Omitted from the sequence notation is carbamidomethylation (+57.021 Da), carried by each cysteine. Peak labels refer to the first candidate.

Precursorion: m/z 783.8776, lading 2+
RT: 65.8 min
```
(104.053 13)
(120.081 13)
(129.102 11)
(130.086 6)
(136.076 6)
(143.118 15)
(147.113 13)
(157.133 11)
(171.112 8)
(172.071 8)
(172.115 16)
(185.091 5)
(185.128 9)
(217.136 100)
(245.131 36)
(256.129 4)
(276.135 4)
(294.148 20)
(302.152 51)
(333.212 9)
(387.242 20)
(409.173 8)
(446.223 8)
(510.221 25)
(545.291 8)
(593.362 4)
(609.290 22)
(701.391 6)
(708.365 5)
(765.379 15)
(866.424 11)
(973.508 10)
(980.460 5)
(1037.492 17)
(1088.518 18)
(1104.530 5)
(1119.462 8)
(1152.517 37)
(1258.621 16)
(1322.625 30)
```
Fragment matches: 147.11 (y1 +K), 294.15 (y2 +M[+15.9949]), 409.17 (y3 +D), 510.22 (y4 +T), 609.29 (y5 +V), 765.38 (y7 +GV), 866.42 (y8 +T), 1037.49 (y10 +GN), 1152.52 (y11 +D), 1322.63 (y13 +GI), 245.13 (b2 +MI), 302.15 (b3 +G), 129.10 (y1-H2O), 130.09 (y1-NH3), 276.14 (y2-H2O), 446.22 (y4-CH4SO), 545.29 (y5-CH4SO), 1088.52 (y11-CH4SO), 1258.62 (y13-CH4SO), 217.14 (a2), 143.12 (IG-CO internal), 171.11 (IG internal), 172.07 (GN internal), 104.05 (immonium M)
What it could be:
1. MIGIDGNTGVVTDM[+15.9949]K | 0.99
Formula: C64H111N17O24S2
Calculated mass: 1565.7429 Da
Explained intensity: 79%
Precursor neutral mass: 1565.741 Da
Residues the ladder does not order: M1-I2, G6-N7, G9-V10

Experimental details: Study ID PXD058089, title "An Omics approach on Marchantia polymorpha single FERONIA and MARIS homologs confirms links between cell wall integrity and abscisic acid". The sample originates from Marchantia polymorpha. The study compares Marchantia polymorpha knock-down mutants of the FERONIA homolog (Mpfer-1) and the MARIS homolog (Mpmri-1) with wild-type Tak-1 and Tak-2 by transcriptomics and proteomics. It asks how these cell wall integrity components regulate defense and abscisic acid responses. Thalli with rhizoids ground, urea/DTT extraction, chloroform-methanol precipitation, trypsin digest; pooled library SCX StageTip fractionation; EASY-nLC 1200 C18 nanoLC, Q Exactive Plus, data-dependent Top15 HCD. Recorded for this sample: run type: fraction series; material: thallus with rhizoids; pooled conditions: Tak-1, Tak-2, Mpfer-1, Mpmri-1; extract: strong cation exchange fractionation; fraction: SCX fraction 5. Protein digestion was performed with trypsin. Measured on Q Exactive Plus (HCD).